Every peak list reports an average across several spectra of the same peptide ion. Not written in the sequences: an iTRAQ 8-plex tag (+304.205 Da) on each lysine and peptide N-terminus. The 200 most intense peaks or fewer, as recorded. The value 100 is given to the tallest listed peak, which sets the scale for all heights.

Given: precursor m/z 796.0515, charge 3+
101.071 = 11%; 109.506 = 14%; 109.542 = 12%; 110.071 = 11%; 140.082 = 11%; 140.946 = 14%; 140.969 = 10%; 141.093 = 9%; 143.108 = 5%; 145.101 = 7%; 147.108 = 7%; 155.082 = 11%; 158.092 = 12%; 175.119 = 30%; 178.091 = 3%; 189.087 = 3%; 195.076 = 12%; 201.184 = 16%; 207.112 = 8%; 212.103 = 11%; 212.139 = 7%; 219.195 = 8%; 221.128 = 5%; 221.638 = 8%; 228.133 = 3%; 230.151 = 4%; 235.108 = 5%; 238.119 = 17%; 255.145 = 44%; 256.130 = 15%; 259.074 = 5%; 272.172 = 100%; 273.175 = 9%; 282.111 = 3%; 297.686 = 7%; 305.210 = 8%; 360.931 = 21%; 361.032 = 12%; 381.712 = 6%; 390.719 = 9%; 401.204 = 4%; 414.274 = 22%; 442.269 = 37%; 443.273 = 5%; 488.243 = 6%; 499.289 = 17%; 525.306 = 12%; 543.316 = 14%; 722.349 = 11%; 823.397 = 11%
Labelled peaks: 175.119 y(1), 272.172 y(2), 401.204 y(3), 488.243 y(4), 722.349 y(6), 823.397 y(7), 442.269 b(1), 221.638 b(1)(2+), 543.316 b(2), 158.092 y(1)-NH3, 255.145 y(2)-NH3, 525.306 b(2)-H2O, 390.719 b(5)-H2O(2+), 414.274 a(1), 155.082 int(PG), 189.087 int(TS), 207.112 int(SF-CO), 235.108 int(SF), 238.119 int(TPG-H2O), 256.130 int(TPG), 101.071 Imm-Q, 110.071 Imm-H, 305.210 whole tag, 273.175 y(2) iso1, 443.273 b(1) iso1
Proposed sequence: HTPGTFTNQM(+15.99)QTSFSEPR
Probability: 0.90
Mods: oxidation on M10; Elemental formula: C95[13C]7H156N29[15N]O34S; Share of listed intensity explained: 65%

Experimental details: Origin (species): Arabidopsis thaliana. Method used for fragmentation: HCD.